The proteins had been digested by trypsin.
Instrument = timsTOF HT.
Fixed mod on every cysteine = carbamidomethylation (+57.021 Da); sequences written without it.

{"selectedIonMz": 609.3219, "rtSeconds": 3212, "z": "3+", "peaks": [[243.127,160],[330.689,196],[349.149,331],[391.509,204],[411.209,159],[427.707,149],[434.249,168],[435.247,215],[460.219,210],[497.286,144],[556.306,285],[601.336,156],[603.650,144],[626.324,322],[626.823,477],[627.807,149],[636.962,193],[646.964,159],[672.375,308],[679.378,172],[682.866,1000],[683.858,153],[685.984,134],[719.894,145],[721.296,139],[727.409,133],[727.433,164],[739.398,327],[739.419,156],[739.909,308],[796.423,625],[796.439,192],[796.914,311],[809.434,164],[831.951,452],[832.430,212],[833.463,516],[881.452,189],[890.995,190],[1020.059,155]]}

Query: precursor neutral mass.
1824.944 Da; that is (m/z − 1.00728) times 3.

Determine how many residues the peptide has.
Residue count: 17.

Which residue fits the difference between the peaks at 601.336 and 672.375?
The spacing comes out at 71.039. That corresponds to alanine (A), residue mass 71.037.

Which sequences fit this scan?
YANIIEELAHAGNPSVK
Assignment confidence: 99%

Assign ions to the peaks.
* 682.866 = y13(2+)
* 796.423 = y15(2+)
* 626.823 = y12(2+)+i
* 831.951 = y16(2+)
* 349.149 = b3
* 739.398 = y14(2+)
* 626.324 = y12(2+)
* 672.375 = y7
* 809.434 = y8
* 601.336 = y6
* 497.286 = y10(2+)
* 603.650 = p-17(3+)